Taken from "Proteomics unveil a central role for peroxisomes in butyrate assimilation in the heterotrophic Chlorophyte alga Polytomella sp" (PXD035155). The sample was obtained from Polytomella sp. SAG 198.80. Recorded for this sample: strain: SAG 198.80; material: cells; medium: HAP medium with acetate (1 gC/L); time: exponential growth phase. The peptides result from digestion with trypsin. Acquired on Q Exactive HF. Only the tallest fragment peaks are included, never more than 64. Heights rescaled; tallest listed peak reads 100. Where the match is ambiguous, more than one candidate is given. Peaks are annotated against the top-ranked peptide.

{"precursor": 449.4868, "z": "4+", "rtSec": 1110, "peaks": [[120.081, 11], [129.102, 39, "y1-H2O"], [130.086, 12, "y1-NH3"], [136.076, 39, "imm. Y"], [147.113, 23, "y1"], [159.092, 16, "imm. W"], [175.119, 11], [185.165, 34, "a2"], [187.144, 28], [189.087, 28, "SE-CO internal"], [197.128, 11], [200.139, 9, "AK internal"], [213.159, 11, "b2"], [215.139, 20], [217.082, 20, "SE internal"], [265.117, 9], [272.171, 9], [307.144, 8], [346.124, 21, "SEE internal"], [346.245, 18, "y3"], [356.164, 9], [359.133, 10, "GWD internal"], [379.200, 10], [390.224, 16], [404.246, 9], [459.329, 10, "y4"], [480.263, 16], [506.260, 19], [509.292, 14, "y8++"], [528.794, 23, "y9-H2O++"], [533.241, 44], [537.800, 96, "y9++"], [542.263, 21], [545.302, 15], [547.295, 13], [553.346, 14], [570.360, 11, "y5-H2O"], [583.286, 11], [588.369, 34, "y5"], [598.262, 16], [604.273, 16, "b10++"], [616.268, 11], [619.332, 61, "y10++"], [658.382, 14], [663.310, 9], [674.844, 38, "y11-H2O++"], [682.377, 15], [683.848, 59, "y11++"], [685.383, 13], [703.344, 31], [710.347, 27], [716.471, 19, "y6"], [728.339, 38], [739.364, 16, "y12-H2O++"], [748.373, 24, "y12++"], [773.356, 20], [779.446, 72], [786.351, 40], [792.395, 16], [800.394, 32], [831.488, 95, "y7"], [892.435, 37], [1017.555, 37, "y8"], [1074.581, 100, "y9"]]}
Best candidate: VLSEEYGWDKEIAKK
Chance of being right: 0.99
Could also be: none found
Calculated monoisotopic mass: 1793.9200 Da
Mass error: -1.0 ppm
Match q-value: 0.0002
Source protein: Elongation factor Tu, chloroplastic (PPAR00522_LOCUS3207, A0A6U0UDS7)
Residues: 621-635
Measured neutral mass: 1793.918 Da